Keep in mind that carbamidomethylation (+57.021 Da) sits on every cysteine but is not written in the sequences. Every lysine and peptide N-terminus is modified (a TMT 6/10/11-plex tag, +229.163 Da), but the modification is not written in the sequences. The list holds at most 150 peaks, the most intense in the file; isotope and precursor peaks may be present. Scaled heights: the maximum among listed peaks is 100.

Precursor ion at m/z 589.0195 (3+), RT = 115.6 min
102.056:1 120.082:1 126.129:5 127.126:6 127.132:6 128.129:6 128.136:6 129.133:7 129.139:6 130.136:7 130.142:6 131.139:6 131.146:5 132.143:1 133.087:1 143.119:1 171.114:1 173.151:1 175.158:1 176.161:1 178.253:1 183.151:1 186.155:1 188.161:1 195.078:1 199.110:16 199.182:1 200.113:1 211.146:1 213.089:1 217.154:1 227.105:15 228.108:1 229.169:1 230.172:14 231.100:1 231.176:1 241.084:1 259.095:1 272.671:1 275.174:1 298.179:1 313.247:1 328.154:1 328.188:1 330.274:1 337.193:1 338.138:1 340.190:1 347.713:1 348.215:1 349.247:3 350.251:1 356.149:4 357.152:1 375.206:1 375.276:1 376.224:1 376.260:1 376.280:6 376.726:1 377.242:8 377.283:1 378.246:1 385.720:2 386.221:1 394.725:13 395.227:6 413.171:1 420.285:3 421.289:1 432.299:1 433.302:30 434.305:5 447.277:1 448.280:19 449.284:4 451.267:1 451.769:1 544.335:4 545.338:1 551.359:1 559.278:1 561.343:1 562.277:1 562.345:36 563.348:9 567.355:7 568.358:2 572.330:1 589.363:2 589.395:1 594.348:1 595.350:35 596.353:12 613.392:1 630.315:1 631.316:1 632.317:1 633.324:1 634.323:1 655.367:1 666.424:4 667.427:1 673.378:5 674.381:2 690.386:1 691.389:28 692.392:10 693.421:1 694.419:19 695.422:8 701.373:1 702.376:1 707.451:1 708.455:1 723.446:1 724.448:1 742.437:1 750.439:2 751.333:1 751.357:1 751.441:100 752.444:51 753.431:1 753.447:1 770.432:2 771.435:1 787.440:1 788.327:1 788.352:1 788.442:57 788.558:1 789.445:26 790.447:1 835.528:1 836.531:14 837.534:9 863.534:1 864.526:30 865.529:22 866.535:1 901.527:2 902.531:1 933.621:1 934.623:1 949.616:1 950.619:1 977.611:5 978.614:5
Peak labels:
376.280: y_1
433.302: y_2
217.154: y_2++
562.345: y_3
691.389: y_4
788.442: y_5
394.725: y_5++
901.527: y_6
451.267: y_6++
377.242: b_1
448.280: b_2
595.350: b_3
694.419: b_4
751.441: b_5
864.526: b_6
977.611: b_7
544.335: y_3-H2O
272.671: y_3-H2O++
673.378: y_4-H2O
337.193: y_4-H2O++
770.432: y_5-H2O
385.720: y_5-H2O++
349.247: a_1
420.285: a_2
567.355: a_3
666.424: a_4
723.446: a_5
836.531: a_6
949.616: a_7
143.119: internal-GI-CO
171.114: internal-GI
183.151: internal-LP-CO
199.110: internal-PE-CO
211.146: internal-LP
227.105: internal-PE
231.100: internal-EE-CO
241.084: internal-EE-H2O
259.095: internal-EE
338.138: internal-PEE-H2O
340.190: internal-LPE
356.149: internal-PEE
375.206: internal-AFVG
413.171: internal-PEEG
102.056: immonium E
120.082: immonium F
230.172: tag ion
126.129: reporter
127.126: reporter
127.132: reporter
128.129: reporter
128.136: reporter
129.133: reporter
129.139: reporter
130.136: reporter
130.142: reporter
131.139: reporter
131.146: reporter
132.143: reporter isotope
200.113: internal-PE-CO isotope
228.108: internal-PE isotope
231.176: tag ion isotope
350.251: a_1 isotope
357.152: internal-PEE isotope
377.283: y_1 isotope
378.246: b_1 isotope
386.221: y_5-H2O++ isotope
395.227: y_5++ isotope
421.289: a_2 isotope
434.305: y_2 isotope
449.284: b_2 isotope
451.769: y_6++ isotope
545.338: y_3-H2O isotope
563.348: y_3 isotope
568.358: a_3 isotope
596.353: b_3 isotope
667.427: a_4 isotope
674.381: y_4-H2O isotope
692.392: y_4 isotope
695.422: b_4 isotope
724.448: a_5 isotope
752.444: b_5 isotope
753.447: b_5 2nd isotope
771.435: y_5-H2O isotope
789.445: y_5 isotope
790.447: y_5 2nd isotope
837.534: a_6 isotope
865.529: b_6 isotope
866.535: b_6 2nd isotope
902.531: y_6 isotope
950.619: a_7 isotope
978.614: b_7 isotope
Call: FAFVGILPEEGK
Posterior probability: 0.99
Alternative assignments: nothing close
Modified residues: only the fixed ones
Molecular formula: C79[13C]8H135N15[15N]2O21
Calculated mass: 1764.0228 Da
Backbone bonds with an ion: 11 of 11
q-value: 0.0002
Neutral mass: 1764.037 Da
Order not fixed by the main ion series: none

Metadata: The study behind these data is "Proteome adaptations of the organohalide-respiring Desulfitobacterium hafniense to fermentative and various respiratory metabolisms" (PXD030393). The sample originates from Desulfitobacterium hafniense DCB-2. Recorded for this sample: strain: DCB-2; material: cells; extract: OFF-Gel peptide fraction; fraction: 02. Proteins were proteolysed with trypsin. Instrument and fragmentation method: Orbitrap Fusion Lumos, HCD.